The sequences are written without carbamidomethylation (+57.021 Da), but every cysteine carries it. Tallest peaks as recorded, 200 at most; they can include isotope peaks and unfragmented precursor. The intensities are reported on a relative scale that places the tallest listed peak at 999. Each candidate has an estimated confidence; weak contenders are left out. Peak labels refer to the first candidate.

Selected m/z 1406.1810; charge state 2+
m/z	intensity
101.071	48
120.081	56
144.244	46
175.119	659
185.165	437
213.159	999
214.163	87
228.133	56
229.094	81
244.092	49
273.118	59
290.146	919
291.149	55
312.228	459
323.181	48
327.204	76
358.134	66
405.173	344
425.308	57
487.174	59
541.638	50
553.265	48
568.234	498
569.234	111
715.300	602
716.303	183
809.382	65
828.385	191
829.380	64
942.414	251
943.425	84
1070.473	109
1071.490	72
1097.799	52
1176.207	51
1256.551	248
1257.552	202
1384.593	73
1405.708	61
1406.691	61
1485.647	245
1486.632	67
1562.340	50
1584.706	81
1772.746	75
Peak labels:
- b2, 213.16
- y2, 290.15
- y1, 175.12
- y5, 715.30
- y4, 568.23
- b3, 312.23
- a2, 185.17
- y3, 405.17
- y7, 942.41
- y9, 1256.55
- y11, 1485.65
- y9 M+1, 1257.55
- y6, 828.39
- y5 M+1, 716.30
- y4 M+1, 569.23
- y8, 1070.47
- b2 M+1, 214.16
- y7 M+1, 943.43
- internal-NN, 229.09
- y12, 1584.71
- internal-VLN, 327.20
- internal-NNE, 358.13
- y2-17, 273.12
- internal-NNEE, 487.17
- b4, 425.31
- imm(F), 120.08
- internal-LN, 228.13
- y2 M+1, 291.15
- internal-NE, 244.09
- imm(Q), 101.07
Hits: {"VIVLNNEEQGMVTQWQNLFYDDR": 0.99}
Molecular formula: C124H187N33O40S
Precursor mass error: +5.0 ppm
Explained intensity: 89%
Bonds covered: 14 of 22
Protein: Acetolactate synthase (NCU07982, V5INN6)
Protein positions: 572-594
Residues the ladder does not order: V1-I2, N5-M11, T13-Q14

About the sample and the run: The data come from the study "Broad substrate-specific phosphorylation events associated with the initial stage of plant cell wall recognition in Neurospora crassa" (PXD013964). The specimen is from Neurospora crassa. Sample conditions: strain: FGSC 2489; genotype: wild type; medium: Vogel's salts, pre-grown on 2% sucrose; treatment: glucomannodextrins; dose: 2 mM; time: 2 minute. Proteins were digested with trypsin. Measurements were performed with Q Exactive as the instrument.